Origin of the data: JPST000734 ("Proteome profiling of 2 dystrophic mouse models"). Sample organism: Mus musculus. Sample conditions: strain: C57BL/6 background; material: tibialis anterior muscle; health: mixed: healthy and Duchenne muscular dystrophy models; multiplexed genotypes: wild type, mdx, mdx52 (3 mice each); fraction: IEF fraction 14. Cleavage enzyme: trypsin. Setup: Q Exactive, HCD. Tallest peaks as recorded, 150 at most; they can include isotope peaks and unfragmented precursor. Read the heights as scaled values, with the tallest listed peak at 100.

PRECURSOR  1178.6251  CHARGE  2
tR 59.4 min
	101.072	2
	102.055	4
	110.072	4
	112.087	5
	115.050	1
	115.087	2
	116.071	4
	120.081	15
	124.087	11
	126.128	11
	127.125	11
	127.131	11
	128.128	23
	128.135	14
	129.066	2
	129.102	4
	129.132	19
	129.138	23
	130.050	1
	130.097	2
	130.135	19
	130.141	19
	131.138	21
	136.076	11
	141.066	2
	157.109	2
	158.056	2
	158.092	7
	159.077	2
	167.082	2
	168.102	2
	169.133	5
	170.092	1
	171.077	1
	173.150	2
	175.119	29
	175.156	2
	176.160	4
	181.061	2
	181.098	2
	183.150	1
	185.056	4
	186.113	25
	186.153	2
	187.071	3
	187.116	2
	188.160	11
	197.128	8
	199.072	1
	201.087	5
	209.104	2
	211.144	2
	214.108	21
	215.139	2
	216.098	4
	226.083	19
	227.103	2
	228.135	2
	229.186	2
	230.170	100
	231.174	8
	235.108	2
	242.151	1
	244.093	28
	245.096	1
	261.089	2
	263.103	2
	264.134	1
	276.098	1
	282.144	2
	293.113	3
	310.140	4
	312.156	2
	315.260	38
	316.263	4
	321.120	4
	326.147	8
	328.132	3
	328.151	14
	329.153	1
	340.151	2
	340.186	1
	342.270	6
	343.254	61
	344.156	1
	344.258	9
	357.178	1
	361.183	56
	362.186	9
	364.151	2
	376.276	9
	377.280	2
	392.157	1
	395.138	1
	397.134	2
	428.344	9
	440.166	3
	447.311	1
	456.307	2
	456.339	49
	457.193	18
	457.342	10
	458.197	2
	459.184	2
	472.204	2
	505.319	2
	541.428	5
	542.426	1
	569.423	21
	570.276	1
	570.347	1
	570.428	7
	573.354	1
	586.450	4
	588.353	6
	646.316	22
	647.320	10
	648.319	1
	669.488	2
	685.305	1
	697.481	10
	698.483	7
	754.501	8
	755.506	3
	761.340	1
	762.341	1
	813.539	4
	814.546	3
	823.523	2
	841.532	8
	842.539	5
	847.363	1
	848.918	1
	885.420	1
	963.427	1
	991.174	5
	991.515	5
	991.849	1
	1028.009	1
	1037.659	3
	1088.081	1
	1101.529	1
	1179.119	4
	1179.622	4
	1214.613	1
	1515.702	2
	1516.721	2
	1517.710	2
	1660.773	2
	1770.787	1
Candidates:
  (+229.16)-IILQGSPVVQMAEDAVDGER | almost certain
Modified residues: a TMT 6/10/11-plex tag on the N-terminus; Theoretical neutral mass: 2355.2307 Da; Intensity explained: 67%; Backbone bonds with an ion: 11 of 19; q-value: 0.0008; From protein: Complement C3 (C3, P01027); Residues: 980-999; Protein's organism: Mus musculus; Residues whose order the peaks leave open: P7-V8, V9-E13, A15-D17, G18-E19
Ion assignments: 101.072 Q immonium, 102.055 E immonium, 112.087 R-NH3 immonium, 126.128 reporter, 127.125 reporter, 127.131 reporter, 128.128 reporter, 128.135 reporter, 129.132 reporter, 129.138 reporter, 130.135 reporter, 130.141 reporter, 131.138 reporter, 157.109 y1-H2O, 158.092 y1-NH3, 159.077 DA-CO internal, 169.133 PV-CO internal, 175.119 y1, 187.071 DA internal, 197.128 PV internal, 201.087 AE internal, 228.135 VQ internal, 230.170 intact tag, 231.174 intact tag M+1, 242.151 LQ internal, 315.260 a1, 316.263 a1 M+1, 343.254 b1, 344.156 y3-NH3, 344.258 b1 M+1, 361.183 y3, 362.186 y3 M+1, 428.344 a2, 456.339 b2, 457.342 b2 M+1, 458.197 y4-H2O, 459.184 y4-NH3, 541.428 a3, 569.423 b3, 570.428 b3 M+1, 646.316 y6, 647.320 y6 M+1, 648.319 y6 M+2, 669.488 a4, 697.481 b4, 698.483 b4 M+1, 754.501 b5, 755.506 b5 M+1, 761.340 y7, 813.539 a6, 814.546 a6 M+1, 823.523 b6-H2O, 841.532 b6, 842.539 b6 M+1, 1037.659 b8, 1515.702 y14, 1770.787 y17-NH3